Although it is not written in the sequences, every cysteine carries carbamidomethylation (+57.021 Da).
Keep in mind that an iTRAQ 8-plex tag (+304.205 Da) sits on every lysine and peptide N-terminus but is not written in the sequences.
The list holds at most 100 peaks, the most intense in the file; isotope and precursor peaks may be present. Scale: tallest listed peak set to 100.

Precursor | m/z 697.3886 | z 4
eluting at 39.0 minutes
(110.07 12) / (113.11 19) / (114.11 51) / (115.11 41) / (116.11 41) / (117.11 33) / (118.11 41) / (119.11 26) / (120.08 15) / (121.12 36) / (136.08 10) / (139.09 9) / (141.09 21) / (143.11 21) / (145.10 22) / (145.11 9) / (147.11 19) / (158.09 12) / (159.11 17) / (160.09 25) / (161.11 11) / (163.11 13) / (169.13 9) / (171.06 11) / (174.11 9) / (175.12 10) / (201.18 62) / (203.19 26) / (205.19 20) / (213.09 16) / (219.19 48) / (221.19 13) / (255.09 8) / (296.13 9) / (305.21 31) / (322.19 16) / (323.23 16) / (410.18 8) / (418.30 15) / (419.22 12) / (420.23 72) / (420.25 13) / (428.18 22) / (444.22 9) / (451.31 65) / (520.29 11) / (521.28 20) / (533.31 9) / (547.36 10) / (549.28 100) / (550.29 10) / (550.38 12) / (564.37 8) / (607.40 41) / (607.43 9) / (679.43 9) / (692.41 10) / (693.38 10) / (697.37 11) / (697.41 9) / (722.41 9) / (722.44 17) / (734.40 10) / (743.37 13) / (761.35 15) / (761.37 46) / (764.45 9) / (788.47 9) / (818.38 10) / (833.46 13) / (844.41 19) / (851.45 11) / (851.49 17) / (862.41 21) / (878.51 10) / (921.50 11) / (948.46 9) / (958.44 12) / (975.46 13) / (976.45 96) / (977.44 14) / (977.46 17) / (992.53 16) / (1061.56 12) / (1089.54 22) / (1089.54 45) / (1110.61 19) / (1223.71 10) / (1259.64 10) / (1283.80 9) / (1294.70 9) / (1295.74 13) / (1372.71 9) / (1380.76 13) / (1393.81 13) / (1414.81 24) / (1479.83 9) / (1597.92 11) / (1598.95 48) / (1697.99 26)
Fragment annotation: 451.31 y1, 550.38 y2, 607.40 y3, 722.44 y4, 851.49 y5, 1283.80 y6, 1414.81 y7, 764.45 y8^2+, 1598.95 y9, 1697.99 y10, 420.23 b1, 549.28 b2, 761.37 b4, 862.41 b5, 976.45 b6, 1089.54 b7, 1259.64 b9, 1372.71 b10, 833.46 y5-H2O, 1110.61 y15-H2O^2+, 844.41 b5-H2O, 958.44 b6-H2O, 521.28 a2, 428.18 internal PDTN, 734.40 internal KEDG, 113.11 reporter, 114.11 reporter, 115.11 reporter, 116.11 reporter, 117.11 reporter, 118.11 reporter, 119.11 reporter, 121.12 reporter, 550.29 b2 iso1, 977.46 b6 iso1
Candidates, best first:
1) DEPDTNLVALMKEDGVK | very strong
Molecular formula: C100[13C]21H204N29[15N]3O39S | Calculated mass: 2785.5300 Da | Precursor mass error: -1.7 ppm | Intensity explained: 53% | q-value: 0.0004 | Protein: Activator of 90 kDa heat shock protein ATPase homolog 1 (Ahsa1, Q8BK64) | Protein positions: 126-142 | Species: Mus musculus | Observed mass: 2785.525 Da

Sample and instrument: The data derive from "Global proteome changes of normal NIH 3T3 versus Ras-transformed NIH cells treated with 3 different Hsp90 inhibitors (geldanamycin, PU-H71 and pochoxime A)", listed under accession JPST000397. Organism of origin: Mus musculus. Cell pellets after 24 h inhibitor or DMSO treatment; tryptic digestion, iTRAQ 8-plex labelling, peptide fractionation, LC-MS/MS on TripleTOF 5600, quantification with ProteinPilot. The sample: material: cultured fibroblast cells; time: 24 h treatment; medium: DMEM with 10% fetal bovine serum; mixed in run: normal NIH-3T3 and Ras-transformed NIH-3T3 cells treated with vehicle (DMSO), geldanamycin, PU-H71 or pochoxime A. Proteins were subjected to digestion with trypsin. These spectra were measured on TripleTOF 5600.